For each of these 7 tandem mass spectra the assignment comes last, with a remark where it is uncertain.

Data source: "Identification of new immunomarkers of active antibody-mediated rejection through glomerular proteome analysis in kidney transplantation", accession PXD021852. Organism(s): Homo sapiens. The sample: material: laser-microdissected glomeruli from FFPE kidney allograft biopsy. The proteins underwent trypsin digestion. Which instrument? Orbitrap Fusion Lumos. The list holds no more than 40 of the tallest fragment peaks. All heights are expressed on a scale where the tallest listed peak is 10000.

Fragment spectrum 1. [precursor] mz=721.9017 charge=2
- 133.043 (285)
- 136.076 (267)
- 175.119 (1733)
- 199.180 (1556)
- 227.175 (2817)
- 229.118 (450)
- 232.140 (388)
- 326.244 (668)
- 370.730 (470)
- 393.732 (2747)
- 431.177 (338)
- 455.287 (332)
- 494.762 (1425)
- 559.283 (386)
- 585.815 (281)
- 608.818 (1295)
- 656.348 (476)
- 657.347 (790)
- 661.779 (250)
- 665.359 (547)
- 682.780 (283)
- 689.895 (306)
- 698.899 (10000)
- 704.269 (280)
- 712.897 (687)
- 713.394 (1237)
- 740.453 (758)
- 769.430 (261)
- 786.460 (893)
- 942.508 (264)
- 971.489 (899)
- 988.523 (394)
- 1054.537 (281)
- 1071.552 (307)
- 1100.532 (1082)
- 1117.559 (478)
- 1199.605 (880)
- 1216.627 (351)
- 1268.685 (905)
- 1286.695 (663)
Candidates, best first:
1) LLVESDINS[+27.9949]IRR	high
Explained intensity: 61%
Peak labels:
227.175  b2
393.732  y6²⁺
175.119  y1
199.180  a2
494.762  y8²⁺
608.818  y10²⁺
713.394  precursor-NH3²⁺
1100.532  y9-NH3
1268.685  b11
971.489  y8-NH3
786.460  y6
1199.605  y10-NH3
657.347  b6
712.897  precursor-H2O²⁺
326.244  b3
665.359  y11²⁺
1117.559  y9
656.348  y5-NH3
229.118  int(VE)
988.523  y8
559.283  y9²⁺
1216.627  y10
431.177  int(VESD)
455.287  b4
769.430  y6-NH3

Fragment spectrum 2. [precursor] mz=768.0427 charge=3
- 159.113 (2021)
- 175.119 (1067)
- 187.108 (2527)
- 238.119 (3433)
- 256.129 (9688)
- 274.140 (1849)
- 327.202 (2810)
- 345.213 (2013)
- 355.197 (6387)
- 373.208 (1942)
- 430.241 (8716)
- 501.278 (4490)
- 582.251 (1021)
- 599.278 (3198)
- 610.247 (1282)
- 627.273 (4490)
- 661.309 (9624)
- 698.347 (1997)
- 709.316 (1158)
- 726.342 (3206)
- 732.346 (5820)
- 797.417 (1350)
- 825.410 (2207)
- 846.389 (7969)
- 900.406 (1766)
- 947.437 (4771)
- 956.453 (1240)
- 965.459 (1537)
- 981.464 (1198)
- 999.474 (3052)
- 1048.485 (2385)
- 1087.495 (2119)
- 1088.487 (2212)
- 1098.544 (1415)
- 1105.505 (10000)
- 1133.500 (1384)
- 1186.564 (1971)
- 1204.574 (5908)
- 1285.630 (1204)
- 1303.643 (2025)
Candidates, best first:
1) VSSVPS[+27.9949]NSNVVVGTTNAC[+57.0215]APSAR	low
2) VSSVPSNS[+27.9949]NVVVGTTNAC[+57.0215]APSAR	low
These differ only in where the modification sits.
Peak labels (top candidate):
1105.505  y11
256.129  b3-H2O
661.309  y6
430.241  y4
846.389  y8
355.197  b4-H2O
1204.574  y12
732.346  y7
947.437  y9
501.278  y5
627.273  int(PS[+27.9949]NSNV)
999.474  b10
187.108  b2
1048.485  y10
1088.487  y11-NH3
1087.495  y11-H2O
1303.643  y13
159.113  a2
345.213  a4
1186.564  y12-H2O
373.208  b4
274.140  b3
900.406  b9
965.459  y19²⁺
1098.544  b11
956.453  y19-H2O²⁺
1285.630  y13-H2O
981.464  b10-H2O
175.119  y1

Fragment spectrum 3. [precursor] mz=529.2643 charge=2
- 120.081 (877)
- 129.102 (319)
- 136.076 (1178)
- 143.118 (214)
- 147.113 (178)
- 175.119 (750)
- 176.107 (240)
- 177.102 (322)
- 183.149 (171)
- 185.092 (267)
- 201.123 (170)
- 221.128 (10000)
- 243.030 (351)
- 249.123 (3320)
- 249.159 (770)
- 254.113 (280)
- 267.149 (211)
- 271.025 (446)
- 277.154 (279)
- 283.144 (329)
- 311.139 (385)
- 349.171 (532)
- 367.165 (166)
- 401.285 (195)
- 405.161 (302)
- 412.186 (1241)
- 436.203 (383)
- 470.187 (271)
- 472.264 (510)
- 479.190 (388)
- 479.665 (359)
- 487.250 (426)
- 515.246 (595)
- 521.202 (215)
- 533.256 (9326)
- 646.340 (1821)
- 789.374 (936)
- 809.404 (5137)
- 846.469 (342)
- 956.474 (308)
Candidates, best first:
1) TFYIPSSS[+27.9949]K	low
2) TFYIPSS[+27.9949]SK	low
These differ only in where the modification sits.
Peak labels (top candidate):
221.128  a2
533.256  y5
809.404  y7
249.123  b2
646.340  y6
412.186  b3
136.076  immonium Y
120.081  immonium F
249.159  int(YI-CO)
515.246  y5-H2O
349.171  y3
311.139  int(FY)
436.203  y4
283.144  int(FY-CO)
129.102  y1-H2O
956.474  y8
277.154  int(YI)
185.092  int(PS)
147.113  y1

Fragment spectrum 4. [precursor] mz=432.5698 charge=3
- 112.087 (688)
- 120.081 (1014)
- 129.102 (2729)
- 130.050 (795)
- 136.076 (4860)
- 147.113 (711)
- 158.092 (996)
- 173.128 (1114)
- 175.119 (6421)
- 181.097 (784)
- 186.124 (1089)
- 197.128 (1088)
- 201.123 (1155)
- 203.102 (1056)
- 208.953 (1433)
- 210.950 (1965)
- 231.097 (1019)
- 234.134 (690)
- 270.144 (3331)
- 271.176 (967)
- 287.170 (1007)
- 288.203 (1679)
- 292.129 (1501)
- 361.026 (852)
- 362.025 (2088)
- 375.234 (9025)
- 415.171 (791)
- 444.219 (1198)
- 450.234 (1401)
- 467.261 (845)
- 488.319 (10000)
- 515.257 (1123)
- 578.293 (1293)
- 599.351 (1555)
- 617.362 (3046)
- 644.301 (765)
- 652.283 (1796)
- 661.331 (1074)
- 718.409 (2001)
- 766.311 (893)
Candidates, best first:
1) TK[+57.0215]YQTELSLR	low
2) [+57.0215]-TKYQTELSLR	very low
These differ only in where the modification sits.
Peak labels (top candidate):
488.319  y4
375.234  y3
175.119  y1
136.076  immonium Y
270.144  b2-NH3
617.362  y5
718.409  y6
288.203  y2
599.351  y5-H2O
292.129  int(YQ)
450.234  b3
578.293  b4
201.123  int(LS)
173.128  int(LS-CO)
661.331  b5-H2O
203.102  int(TE-CO)
231.097  int(TE)
287.170  b2
158.092  y1-NH3
271.176  y2-NH3
112.087  immonium R-NH3

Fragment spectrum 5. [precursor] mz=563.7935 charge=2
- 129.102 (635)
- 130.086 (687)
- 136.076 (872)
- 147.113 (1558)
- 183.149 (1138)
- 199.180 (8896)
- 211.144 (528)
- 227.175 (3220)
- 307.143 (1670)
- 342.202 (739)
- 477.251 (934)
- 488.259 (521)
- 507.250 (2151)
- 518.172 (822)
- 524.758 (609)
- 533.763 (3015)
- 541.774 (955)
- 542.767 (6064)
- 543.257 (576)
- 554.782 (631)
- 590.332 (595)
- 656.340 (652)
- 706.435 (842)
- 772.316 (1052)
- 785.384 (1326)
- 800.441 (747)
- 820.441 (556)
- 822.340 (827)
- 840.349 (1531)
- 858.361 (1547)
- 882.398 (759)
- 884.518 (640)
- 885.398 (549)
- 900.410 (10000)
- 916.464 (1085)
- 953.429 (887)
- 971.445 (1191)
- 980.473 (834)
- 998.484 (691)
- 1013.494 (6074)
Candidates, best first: unassigned

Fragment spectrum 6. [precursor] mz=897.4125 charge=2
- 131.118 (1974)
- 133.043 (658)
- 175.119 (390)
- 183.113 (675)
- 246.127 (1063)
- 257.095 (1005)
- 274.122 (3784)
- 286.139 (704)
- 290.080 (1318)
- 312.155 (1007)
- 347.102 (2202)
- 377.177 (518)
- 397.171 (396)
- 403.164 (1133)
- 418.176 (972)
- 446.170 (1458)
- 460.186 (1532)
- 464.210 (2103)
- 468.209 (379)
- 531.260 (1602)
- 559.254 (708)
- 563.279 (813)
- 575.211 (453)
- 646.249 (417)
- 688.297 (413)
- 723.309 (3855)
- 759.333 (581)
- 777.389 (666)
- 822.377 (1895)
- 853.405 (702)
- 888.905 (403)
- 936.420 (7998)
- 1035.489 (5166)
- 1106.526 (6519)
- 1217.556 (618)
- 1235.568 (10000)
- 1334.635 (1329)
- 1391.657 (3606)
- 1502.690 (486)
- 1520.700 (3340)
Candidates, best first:
1) LC[+57.0215]EGVEAVNVC[+57.0215]VSSS[+27.9949]R	low
2) LC[+57.0215]EGVEAVNVC[+57.0215]VSS[+27.9949]SR	low
These differ only in where the modification sits.
Peak labels (top candidate):
1235.568  y11
936.420  y8
1106.526  y10
1035.489  y9
723.309  y6
274.122  b2
1391.657  y13
1520.700  y14
347.102  int(C[+57.0215]EG)
464.210  y4
822.377  y7
531.260  a5
460.186  b4
446.170  int(C[+57.0215]EGV)
1334.635  y12
290.080  int(C[+57.0215]E)
403.164  b3
246.127  a2
563.279  y5
559.254  b5
286.139  int(EGV)
133.043  immonium C(cam)
1217.556  y11-H2O
759.333  b7
377.177  y3
1502.690  y14-H2O
688.297  b6
888.905  precursor-NH3²⁺
175.119  y1

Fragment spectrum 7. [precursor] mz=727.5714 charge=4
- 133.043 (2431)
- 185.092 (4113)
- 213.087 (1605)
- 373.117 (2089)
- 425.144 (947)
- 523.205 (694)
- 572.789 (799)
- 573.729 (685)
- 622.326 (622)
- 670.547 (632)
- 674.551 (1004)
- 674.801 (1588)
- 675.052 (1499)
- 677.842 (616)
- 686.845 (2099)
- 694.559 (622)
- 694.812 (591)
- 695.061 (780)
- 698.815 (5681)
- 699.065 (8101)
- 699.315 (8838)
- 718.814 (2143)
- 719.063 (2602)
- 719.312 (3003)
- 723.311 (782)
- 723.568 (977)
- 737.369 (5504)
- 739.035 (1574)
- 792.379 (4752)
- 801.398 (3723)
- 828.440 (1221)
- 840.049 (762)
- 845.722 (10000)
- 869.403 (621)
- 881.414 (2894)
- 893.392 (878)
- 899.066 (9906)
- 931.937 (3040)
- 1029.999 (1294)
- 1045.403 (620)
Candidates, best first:
1) DPC[+57.0215]C[+57.0215]C[+57.0215]RPVTC[+57.0215]QTT[+27.9949]VC[+57.0215]RPVTC[+57.0215]VPR	high
Explained intensity: 88%
Peak labels:
845.722  y20³⁺
899.066  y21³⁺
699.315  y22⁴⁺ 13C2
699.065  y22⁴⁺ 13C
698.815  y22⁴⁺
737.369  y12²⁺
792.379  y19³⁺
185.092  a2
801.398  y13²⁺
931.937  y15²⁺
881.414  y14²⁺
133.043  immonium C(cam)
686.845  y11²⁺
373.117  b3
213.087  b2
674.801  y21⁴⁺ 13C
739.035  y18³⁺
675.052  y21⁴⁺ 13C2
1029.999  y17²⁺
828.440  y7
674.551  y21⁴⁺
723.568  precursor-NH3⁴⁺ 13C
425.144  b6²⁺
572.789  y9²⁺
723.311  precursor-NH3⁴⁺
523.205  b8²⁺
573.729  b9²⁺
622.326  y10²⁺
1045.403  b8
677.842  y11-H2O²⁺